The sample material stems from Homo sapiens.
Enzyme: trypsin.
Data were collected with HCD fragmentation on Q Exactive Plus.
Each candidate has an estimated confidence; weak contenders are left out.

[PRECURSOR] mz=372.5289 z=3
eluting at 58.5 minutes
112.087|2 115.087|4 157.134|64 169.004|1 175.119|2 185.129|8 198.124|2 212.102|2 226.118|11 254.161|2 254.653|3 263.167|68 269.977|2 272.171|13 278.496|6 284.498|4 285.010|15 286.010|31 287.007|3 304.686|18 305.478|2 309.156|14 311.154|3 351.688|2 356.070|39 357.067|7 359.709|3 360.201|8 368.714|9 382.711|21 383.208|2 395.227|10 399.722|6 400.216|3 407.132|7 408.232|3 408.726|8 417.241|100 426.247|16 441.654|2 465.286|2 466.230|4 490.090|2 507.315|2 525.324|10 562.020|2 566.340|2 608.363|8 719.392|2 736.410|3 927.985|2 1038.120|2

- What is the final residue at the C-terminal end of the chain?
  Arginine, R.

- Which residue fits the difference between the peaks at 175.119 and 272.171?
  The spacing comes out at 97.052. That corresponds to proline (P), residue mass 97.053.

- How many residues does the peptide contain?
  It has 9 residues.

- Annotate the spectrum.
  y1 +R 175.119; y2 +P 272.171; y4 +PR 525.324; y4(2+) 263.167; y7(2+) +PQT(ph) 466.230; y7(3+) 311.154; b2 +AL 185.129; y2-H2O 254.161; y4-H2O 507.315; y4-NH3(2+) 254.653; y5-H3PO4 608.363; y5-H3PO4(2+) 304.686; y6-H3PO4(2+) 368.714; y7-H3PO4(2+) 417.241; a2 157.134; int. PQ-CO 198.124; int. PQ 226.118; int. PQT(ph) 407.132; Imm-R-NH3 112.087

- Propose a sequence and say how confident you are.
  ALPQT(ph)PRPR
Confidence in the match: 99%